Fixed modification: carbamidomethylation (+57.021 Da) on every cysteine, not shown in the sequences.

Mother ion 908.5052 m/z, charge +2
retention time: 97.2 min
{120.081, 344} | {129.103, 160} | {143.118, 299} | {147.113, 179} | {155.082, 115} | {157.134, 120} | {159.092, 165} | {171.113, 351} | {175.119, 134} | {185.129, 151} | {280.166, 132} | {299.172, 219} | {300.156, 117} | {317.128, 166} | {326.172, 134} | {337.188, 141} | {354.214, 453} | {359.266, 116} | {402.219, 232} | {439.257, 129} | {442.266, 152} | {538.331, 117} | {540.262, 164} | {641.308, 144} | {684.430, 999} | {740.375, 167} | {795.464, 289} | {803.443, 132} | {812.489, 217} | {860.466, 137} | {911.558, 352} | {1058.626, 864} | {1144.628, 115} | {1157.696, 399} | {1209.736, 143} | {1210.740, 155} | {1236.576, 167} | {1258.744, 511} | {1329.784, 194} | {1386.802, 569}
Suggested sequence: GLAGMGATVFVQPLDLVK
Certainty: 0.99
Also possible: n/a
Elemental formula: C83H138N20O23S
Theoretical neutral mass: 1814.9964 Da
Precursor mass error: -0.3 ppm
Bond coverage: 12 of 17
Protein's organism: Homo sapiens
Residues the ladder does not order: G1-L2, A3-G4, P13-D15, L16-V17
Peak labels: 147.11 = y1, 359.27 = y3, 684.43 = y6, 812.49 = y7, 911.56 = y8, 1058.63 = y9, 1157.70 = y10, 1258.74 = y11, 1329.78 = y12, 1386.80 = y13, 171.11 = b2, 299.17 = b4, 129.10 = y1-H2O, 795.46 = y7-NH3, 540.26 = b7-H2O, 641.31 = b8-H2O, 740.38 = b9-H2O, 143.12 = a2, 157.13 = int. LA-CO, 185.13 = int. LA, 317.13 = int. AGMG, 326.17 = int. PLD, 439.26 = int. PLDL, 120.08 = immonium F

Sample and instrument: Organism: Homo sapiens. Recorded for this sample: material: kidney tissue; method: LC-MS/MS, Q Exactive HF. Peptides were fragmented with HCD.